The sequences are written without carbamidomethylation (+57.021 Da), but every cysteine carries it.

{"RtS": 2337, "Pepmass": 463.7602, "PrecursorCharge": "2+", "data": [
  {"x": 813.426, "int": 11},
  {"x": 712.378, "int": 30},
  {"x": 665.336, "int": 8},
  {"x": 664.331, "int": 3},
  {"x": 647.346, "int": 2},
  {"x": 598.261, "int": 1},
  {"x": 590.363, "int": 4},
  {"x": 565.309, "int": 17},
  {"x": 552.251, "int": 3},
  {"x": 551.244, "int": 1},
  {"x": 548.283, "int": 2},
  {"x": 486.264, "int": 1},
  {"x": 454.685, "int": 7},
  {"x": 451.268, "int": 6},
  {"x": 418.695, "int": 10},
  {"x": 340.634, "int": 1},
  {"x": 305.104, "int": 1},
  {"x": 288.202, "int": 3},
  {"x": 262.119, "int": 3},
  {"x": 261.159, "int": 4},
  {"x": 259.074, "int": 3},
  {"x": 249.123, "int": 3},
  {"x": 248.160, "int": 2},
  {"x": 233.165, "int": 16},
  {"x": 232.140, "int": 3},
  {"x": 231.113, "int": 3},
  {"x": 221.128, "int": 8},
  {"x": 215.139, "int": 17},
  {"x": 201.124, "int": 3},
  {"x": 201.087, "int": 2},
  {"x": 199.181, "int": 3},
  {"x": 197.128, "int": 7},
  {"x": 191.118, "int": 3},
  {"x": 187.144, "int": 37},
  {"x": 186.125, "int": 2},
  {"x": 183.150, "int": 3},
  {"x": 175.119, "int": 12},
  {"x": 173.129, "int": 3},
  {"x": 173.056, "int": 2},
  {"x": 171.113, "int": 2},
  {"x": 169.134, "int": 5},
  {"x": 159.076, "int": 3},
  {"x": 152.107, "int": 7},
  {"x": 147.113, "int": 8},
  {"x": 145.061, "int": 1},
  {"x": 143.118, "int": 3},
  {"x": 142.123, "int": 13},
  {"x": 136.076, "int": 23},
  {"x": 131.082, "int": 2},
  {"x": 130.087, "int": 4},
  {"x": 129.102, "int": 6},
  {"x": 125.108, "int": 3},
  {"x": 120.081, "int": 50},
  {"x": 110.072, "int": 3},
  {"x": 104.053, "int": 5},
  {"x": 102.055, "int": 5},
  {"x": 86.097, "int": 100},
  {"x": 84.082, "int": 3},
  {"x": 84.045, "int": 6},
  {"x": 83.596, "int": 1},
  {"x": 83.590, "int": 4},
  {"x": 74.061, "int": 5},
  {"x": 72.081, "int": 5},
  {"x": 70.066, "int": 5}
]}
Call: LTFNYLR [99%]
Mods: none; Molecular formula: C44H67N11O11; Calculated monoisotopic mass: 925.5022 Da; Mass error: +4.0 ppm; Cleavages seen: 6 of 6; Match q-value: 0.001; Protein match: Cytochrome P450 (PSYICH_LOCUS2722, A0A9P0CD34); Position in protein: 135-141; Taxon: Psylliodes chrysocephalus; Residues the ladder does not order: none
Labelled peaks: 74.061 (imm T) | 86.097 (imm L/I) | 120.081 (imm F) | 136.076 (imm Y) | 175.119 (y1) | 187.144 (a2) | 197.128 (b2-H2O) | 215.139 (b2) | 221.128 (internal TF-CO) | 231.113 (internal TF-H2O) | 249.123 (internal TF) | 262.119 (internal FN) | 288.202 (y2) | 451.268 (y3) | 548.283 (y4-NH3) | 565.309 (y4) | 712.378 (y5) | 813.426 (y6)

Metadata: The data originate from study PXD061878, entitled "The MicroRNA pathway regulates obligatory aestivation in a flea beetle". The origin of the sample is Psylliodes chrysocephalus. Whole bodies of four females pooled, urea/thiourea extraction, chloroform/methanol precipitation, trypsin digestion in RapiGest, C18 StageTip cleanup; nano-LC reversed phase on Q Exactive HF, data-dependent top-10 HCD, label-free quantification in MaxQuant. Conditions of this sample: material: whole body, adult females (pool of 4). Protein digestion was performed with trypsin. The peptide ions were fragmented by HCD.